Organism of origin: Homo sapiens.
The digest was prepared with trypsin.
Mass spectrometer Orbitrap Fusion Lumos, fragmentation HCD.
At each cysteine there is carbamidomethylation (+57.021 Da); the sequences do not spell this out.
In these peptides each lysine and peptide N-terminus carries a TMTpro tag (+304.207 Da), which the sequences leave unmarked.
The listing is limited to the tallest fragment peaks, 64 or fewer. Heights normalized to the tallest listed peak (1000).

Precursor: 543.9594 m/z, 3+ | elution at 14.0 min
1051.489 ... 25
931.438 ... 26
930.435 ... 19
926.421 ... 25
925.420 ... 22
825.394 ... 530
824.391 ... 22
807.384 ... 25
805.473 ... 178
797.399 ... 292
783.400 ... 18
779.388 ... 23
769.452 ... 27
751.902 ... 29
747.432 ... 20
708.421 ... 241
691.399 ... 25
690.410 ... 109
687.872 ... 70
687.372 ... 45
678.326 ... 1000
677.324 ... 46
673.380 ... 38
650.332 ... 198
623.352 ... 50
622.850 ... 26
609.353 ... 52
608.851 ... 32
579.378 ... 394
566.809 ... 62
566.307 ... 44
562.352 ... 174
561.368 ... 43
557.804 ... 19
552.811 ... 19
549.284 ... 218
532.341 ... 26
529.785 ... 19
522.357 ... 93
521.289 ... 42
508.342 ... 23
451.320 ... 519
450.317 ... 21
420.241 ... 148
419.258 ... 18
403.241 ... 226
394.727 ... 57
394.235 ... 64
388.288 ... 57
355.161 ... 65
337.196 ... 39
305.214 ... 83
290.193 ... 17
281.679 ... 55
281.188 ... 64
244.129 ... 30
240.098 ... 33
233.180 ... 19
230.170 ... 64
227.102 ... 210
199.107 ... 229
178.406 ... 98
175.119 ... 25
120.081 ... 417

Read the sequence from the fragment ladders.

The precursor sits at m/z 543.9594 with charge 3+, so the neutral mass is 1628.856 Da.

y ions in order from the C-terminus, measured from water plus a proton (19.018):
y1 451.320: +432.302 = K(+304.21)
y2 579.378: +128.058 = Q
y3 708.421: +129.043 = E
y4 805.473: +97.052 = P
How far from the last y ion to MH+? 824.39 = a gap, left open

b series, read from the N-terminus, beginning at a proton (1.007):
b1 420.241: +419.234 = D with the terminal +304.21
b2 549.284: +129.043 = E
b3 678.326: +129.042 = E
b4 825.394: +147.068 = F
b6 1051.489: +226.095 = tentatively E + P, order unknown
Interval from the last b ion to the full peptide (MH+ less H2O): 560.36 = tentatively K(+304.21) + Q, order unknown

The peptide comes out as DEEFPEQK, calculated mass 1628.854 Da.

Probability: 0.99
Explained peaks: immonium F = 120.081, int. PE-CO = 199.107, int. PE = 227.102, y2-NH3++ = 281.679, y2++ = 290.193, tag ion = 305.214, int. PEQ = 355.161, y4-H2O++ = 394.235, y4-NH3++ = 394.727, y4++ = 403.241, b1 = 420.241, y1 = 451.320, a2 = 521.289, b2 = 549.284, y2-H2O = 561.368, y2-NH3 = 562.352, y2 = 579.378, a3 = 650.332, b3 = 678.326, y3-H2O = 690.410, y3-NH3 = 691.399, y3 = 708.421, a4 = 797.399, y4 = 805.473, b4-H2O = 807.384, b4 = 825.394, b6 = 1051.489